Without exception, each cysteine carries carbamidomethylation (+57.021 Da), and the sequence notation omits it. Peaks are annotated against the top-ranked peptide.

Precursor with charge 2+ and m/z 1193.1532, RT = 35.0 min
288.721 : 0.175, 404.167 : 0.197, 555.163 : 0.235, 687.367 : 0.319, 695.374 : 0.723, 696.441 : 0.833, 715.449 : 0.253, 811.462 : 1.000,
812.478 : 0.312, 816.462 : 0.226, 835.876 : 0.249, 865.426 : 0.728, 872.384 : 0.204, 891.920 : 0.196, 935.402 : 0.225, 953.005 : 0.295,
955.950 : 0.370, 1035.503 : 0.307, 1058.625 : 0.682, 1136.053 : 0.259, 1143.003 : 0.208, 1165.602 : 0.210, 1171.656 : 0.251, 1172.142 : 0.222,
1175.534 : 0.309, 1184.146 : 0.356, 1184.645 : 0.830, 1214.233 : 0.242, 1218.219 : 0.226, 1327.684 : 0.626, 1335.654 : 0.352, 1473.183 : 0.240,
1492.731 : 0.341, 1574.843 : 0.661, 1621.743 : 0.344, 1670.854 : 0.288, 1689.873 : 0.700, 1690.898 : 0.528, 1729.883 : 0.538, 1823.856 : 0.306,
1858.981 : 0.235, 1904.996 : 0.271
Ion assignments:
| m/z | ion |
|---|---|
| 696.441 | b6 |
| 715.449 | y7 |
| 811.462 | b7 |
| 1058.625 | y10 |
| 1184.146 | prec-H2O++ |
| 1184.645 | prec-NH3++ |
| 1327.684 | b13 |
| 1574.843 | y16 |
| 1670.854 | b16 |
| 1689.873 | y17 |
Call: RVLIVDDVASSGDTLELATALAR (60%) / none of these (40%)
Precursor neutral mass: 2384.292 Da

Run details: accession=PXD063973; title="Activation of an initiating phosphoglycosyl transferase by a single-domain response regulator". Organism: Myxococcus xanthus DK 1622. Experimental condition: strain: DK1622 background; material: cells. Proteolysis: trypsin. Spectra from Orbitrap Exploris 480, fragmentation method HCD.